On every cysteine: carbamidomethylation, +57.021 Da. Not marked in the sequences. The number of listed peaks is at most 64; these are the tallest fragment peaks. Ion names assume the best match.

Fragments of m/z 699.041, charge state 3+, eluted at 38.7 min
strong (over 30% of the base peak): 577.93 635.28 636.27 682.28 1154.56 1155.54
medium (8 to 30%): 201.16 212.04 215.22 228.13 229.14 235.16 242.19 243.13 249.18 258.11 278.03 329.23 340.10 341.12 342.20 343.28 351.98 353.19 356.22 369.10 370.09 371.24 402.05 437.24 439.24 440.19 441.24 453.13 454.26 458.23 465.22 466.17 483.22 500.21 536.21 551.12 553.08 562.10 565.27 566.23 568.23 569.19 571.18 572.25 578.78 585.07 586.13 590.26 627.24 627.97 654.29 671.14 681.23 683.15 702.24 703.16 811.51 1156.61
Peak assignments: y3 = 402.05; y4 = 565.27; y5 = 702.24; y10 = 1154.56; y10 2+ = 577.93; y11 2+ = 627.24; b2 = 215.22; b3 = 329.23; b5 = 500.21; b5-NH3 = 483.22; y5 isotope = 703.16
Call: TINNGTLQVPGANIHYQVR
ID confidence: 99%
Modified residues: none
Chemical formula: C91H147N29O28
Theoretical neutral mass: 2094.0970 Da
Bonds covered: 8 of 18
Protein's organism: Bacillus subtilis
Neutral mass: 2094.101 Da
Residues the ladder does not order: T1-I2, N4-G5, T6-Q8, P10-I14, Q17-R19

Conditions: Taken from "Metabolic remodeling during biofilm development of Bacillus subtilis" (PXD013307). Organism(s): Bacillus subtilis subsp. subtilis NCIB 3610 = ATCC 6051 = DSM 10. Recorded for this sample: strain: NCIB 3610; material: pellicle biofilm cells; time: 32 h. The peptides result from digestion with trypsin. Which fragmentation method? HCD. Expect fragment mass errors of up to 0.5 m/z.